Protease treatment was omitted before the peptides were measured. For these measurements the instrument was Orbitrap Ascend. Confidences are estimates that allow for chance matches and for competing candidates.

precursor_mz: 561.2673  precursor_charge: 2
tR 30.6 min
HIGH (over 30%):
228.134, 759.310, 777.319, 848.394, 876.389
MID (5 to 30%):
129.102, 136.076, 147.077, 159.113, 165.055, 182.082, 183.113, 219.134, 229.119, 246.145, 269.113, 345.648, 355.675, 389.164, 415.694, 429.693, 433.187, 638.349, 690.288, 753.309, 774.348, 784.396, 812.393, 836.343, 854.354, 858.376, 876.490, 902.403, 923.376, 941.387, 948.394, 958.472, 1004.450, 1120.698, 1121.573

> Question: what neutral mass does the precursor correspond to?
Mass (neutral) 1120.520 Da, computed as (m/z − 1.00728) × 2.

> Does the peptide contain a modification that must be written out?
Yes (oxidation on M3).

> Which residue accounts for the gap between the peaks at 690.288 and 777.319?
The gap amounts to 87.031; the matching residue is serine (S) at residue mass 87.032.

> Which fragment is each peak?
246.145 -> y_2 +QV; 433.187 -> b_3 +REM(ox); 690.288 -> b_5 +QE; 345.648 -> b_5²⁺; 777.319 -> b_6 +S; 389.164 -> b_6²⁺; 876.389 -> b_7 +V; 1004.450 -> b_8 +Q; 228.134 -> y_2-H2O; 229.119 -> y_2-NH3; 948.394 -> y_8-NH3; 759.310 -> b_6-H2O; 812.393 -> b_7-CH4SO; 858.376 -> b_7-H2O; 429.693 -> b_7-H2O²⁺; 848.394 -> a_7

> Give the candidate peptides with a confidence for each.
  REM(ox)QESVQV	confident

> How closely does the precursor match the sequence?
Calculated m/z: 561.2664; error: +1.6 ppm.